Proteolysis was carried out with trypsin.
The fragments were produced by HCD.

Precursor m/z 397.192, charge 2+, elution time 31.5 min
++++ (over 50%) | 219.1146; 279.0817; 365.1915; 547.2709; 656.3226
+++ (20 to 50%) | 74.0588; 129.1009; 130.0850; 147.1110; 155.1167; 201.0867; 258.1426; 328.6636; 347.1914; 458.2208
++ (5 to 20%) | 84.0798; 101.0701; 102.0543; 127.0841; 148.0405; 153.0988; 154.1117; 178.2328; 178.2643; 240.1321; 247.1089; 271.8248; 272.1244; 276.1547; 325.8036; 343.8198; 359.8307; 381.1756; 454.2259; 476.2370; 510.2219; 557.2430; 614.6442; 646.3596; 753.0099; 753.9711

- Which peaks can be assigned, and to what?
    84.0798 K-NH3 immonium
  102.0543 E immonium
  129.1009 y1-H2O
  130.0850 y1-NH3
  147.1110 y1
  219.1146 a2
  247.1089 b2
  258.1426 y2-H2O
  272.1244 internal AEA
  276.1547 y2
  347.1914 y3
  365.1915 p-CH4SO 2+
  454.2259 b5-CH4SO
  458.2208 y4-H2O
  476.2370 y4
  547.2709 y5

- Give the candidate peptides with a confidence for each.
  M[Oxidation]VAEAEK
ID confidence: high, 99%
Other candidates: none

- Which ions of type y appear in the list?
  y1, y2, y3, y4 and y5.